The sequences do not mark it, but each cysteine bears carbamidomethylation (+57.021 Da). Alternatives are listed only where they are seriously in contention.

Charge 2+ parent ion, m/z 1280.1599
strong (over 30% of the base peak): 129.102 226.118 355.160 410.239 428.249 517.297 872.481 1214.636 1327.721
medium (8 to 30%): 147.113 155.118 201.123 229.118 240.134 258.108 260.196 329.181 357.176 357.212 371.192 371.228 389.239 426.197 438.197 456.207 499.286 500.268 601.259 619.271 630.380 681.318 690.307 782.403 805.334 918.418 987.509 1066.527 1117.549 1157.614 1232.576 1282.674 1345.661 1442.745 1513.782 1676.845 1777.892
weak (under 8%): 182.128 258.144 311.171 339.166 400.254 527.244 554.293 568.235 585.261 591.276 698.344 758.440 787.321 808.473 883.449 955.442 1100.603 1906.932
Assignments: {"147.113": "y1+", "260.196": "y2+", "389.239": "y3+", "517.297": "y4+", "630.380": "y5+", "758.440": "y6+", "872.481": "y7+", "987.509": "y8+", "1157.614": "y10+", "1214.636": "y11+", "1327.721": "y12+", "1442.745": "y13+", "1513.782": "y14+", "1676.845": "y15+", "1777.892": "y16+", "1906.932": "y17+", "1066.527": "y19++", "229.118": "b2+", "357.212": "b3+", "428.249": "b4+", "782.403": "b7+", "883.449": "b8+", "1117.549": "b10+", "1232.576": "b11+", "1345.661": "b12+", "129.102": "y1-H2O+", "371.228": "y3-H2O+", "499.286": "y4-H2O+", "500.268": "y4-NH3+", "410.239": "b4-H2O+", "201.123": "a2+", "400.254": "a4+", "226.118": "int. PQ", "240.134": "int. EK-H2O", "258.108": "int. QE", "258.144": "int. EK", "311.171": "int. EKA-H2O", "329.181": "int. EKA", "355.160": "int. PQE", "357.176": "int. ADIG", "371.192": "int. IQE", "426.197": "int. APQE", "456.207": "int. PQET", "619.271": "int. PQETY", "690.307": "int. PQETYA"}
Possible identities:
1) VEKAPQETYADIGGLDNQIQEIK | 0.99
Modifications: none
Elemental formula: C111H179N29O40
Precursor mass error: +7.4 ppm
Matched intensity: 84%
Backbone bonds with an ion: 19 of 22
Observed mass: 2558.305 Da

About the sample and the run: Biological source: Homo sapiens. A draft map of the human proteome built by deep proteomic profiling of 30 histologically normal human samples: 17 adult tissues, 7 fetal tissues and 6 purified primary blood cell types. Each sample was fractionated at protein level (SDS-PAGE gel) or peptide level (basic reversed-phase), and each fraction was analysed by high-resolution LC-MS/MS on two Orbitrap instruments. Sample details: clinical group: histologically normal; time: fetal; material: heart; extract: basic reversed-phase peptide fractionation; method: basic reversed-phase fractionation, LTQ Orbitrap Elite; fraction: 28. Enzymatic digestion was performed using trypsin. The fragments were produced by HCD.